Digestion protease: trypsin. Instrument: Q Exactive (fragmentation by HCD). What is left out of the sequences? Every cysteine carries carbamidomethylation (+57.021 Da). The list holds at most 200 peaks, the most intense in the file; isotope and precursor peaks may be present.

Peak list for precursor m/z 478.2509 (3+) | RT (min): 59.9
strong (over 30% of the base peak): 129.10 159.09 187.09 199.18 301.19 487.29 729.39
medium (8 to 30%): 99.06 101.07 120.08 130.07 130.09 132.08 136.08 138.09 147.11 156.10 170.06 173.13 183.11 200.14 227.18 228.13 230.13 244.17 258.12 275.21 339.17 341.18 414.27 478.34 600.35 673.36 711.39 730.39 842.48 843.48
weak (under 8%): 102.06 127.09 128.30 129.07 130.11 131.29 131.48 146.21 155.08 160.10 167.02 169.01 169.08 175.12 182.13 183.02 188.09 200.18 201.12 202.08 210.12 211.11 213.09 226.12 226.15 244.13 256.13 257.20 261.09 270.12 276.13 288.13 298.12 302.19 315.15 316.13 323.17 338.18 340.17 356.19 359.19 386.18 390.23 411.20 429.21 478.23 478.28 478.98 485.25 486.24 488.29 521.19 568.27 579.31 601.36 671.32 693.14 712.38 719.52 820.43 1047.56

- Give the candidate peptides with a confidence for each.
  AWQVQFWPDKK (99%)

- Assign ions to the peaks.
  101.07 imm. Q
120.08 imm. F
129.10 y1-H2O
130.09 y1-NH3
130.11 y1-H2O 13C
147.11 y1
159.09 imm. W
160.10 imm. W 13C
230.13 a2
257.20 y2-H2O
258.12 b2
275.21 y2
341.18 internal PDK
356.19 internal QVQ
386.18 b3
390.23 y3
485.25 b4
487.29 y4
488.29 y4 13C
579.31 y9-H2O++
673.36 y5
820.43 y6
1047.56 y8

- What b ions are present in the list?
  b2, b3 and b4.

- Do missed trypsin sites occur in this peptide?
  No cut occurred after K10, so the count is 1.

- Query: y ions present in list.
  y1, y2, y3, y4, y5, y6 and y8.

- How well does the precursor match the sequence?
  The mass error is +0.7 ppm, as the calculated m/z is 478.2506.